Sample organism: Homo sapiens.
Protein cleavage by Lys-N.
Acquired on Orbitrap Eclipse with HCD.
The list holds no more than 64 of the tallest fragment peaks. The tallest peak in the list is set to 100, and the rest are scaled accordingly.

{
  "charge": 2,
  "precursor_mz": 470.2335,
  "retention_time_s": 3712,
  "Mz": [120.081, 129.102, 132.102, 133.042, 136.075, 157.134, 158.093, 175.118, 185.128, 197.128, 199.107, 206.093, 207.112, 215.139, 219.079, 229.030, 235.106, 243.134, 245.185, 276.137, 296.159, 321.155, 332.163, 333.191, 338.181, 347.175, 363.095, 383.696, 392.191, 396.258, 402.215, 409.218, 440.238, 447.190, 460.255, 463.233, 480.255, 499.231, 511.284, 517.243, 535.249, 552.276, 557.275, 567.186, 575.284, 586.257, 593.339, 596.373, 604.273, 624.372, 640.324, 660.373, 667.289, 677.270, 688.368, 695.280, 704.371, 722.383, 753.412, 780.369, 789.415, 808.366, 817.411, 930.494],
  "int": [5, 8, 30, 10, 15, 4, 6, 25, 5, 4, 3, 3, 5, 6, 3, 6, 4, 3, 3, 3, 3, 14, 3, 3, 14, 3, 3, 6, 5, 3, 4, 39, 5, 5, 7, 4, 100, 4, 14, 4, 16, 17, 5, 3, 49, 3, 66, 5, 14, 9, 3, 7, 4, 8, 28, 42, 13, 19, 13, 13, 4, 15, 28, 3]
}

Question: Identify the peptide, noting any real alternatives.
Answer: KGFSDC(+57.02)LL
Assignment confidence: high, 98%

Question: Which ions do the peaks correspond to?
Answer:
y1 132.102
y2 245.185
b3 333.191
b5 535.249
b6 695.280
b7 808.366
b4-H2O 402.215
b5-H2O 517.243
b6-H2O 677.270
a6 667.289
a7 780.369
immonium F 120.081
immonium C(cam) 133.042
Probably mixed in: KM(+15.99)ALDIEIAAYR, charge 3, m/z 470.59; its peaks: y1 175.118, b2 276.137, y2 338.181, b3 347.175, y3 409.218, b4 460.255, y4 480.255, b5 575.284, y5 593.339, b6 688.368, y6 722.383, b7 817.411, b8 930.494